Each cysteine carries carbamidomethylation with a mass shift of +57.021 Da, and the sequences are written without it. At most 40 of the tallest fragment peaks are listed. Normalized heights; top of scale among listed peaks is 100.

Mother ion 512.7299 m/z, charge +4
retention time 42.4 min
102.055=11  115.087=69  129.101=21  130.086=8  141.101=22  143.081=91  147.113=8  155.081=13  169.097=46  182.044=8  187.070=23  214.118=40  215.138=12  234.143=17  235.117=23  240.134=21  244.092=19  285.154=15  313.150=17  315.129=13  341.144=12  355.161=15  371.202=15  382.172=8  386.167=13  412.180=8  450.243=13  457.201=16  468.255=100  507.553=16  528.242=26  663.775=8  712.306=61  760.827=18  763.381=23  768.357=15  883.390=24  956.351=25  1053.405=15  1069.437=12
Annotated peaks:
y1 147.11
y2 234.14
y3 371.20
y4 468.26
y7 768.36
y8 883.39
y10 1069.44
y13^2 663.78
y14^2 712.31
y15^2 760.83
y15^3 507.55
b2 143.08
b3 214.12
b4 285.15
b7 528.24
y1-H2O 129.10
y1-NH3 130.09
y4-H2O 450.24
a2 115.09
int(PA-CO) 141.10
int(GP) 155.08
int(PA) 169.10
int(AD) 187.07
int(PH) 235.12
int(PAA) 240.13
int(QD) 244.09
int(AADG) 315.13
int(QDP) 341.14
int(PAAD) 355.16
int(PAADG) 412.18
immonium E 102.06
Likeliest peptide: AAAAADGPPAADGEDGQDPHSK
Match confidence: high, 99%
Mods: none | Formula: C83H126N26O35 | Precursor mass error: +1.3 ppm | Protein match: Thioredoxin domain-containing protein 5 (TXNDC5, Q8NBS9) | Neutral mass: 2046.890 Da | Order not shown by the fragments: A5-G7, A10-D12, G13-E14, G16-D18

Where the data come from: The sample is from Homo sapiens. Sample conditions: material: colorectal tissue, microdissected cells (FFPE); clinical group: normal mucosa. Frag. method: HCD.